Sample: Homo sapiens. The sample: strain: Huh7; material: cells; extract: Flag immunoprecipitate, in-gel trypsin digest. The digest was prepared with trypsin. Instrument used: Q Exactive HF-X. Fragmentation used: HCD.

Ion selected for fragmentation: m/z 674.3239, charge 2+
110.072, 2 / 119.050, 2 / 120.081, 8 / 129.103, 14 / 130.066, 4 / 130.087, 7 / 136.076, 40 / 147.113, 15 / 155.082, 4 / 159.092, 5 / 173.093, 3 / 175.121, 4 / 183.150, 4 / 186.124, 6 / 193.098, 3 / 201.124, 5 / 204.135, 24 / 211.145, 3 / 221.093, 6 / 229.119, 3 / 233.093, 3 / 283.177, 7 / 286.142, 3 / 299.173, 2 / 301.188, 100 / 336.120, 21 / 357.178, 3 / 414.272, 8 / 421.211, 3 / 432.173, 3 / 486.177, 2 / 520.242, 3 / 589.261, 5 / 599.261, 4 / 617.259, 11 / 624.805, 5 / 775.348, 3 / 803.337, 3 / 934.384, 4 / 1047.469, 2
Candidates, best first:
* YGDLAN(-17.03)WMIPGK | moderate, 70%
Neutral mass: 1346.633 Da
Annotated peaks: y3 (301.188); Imm-Y (136.076); y2 (204.135); b3 (336.120); y1 (147.113); y1-H2O (129.103); b6 (617.259); y4 (414.272); y1-NH3 (130.087); y3-H2O (283.177); y2-H2O (186.124); b2 (221.093); a6 (589.261); int DL-CO (201.124); Imm-W (159.092); int PG (155.082); b8 (934.384); int IP-CO (183.150); a2 (193.098); a7 (775.348); b7 (803.337); int DL (229.119); int GDL (286.142); int GDLA (357.178); int IP (211.145); b5 (520.242); b9 (1047.469)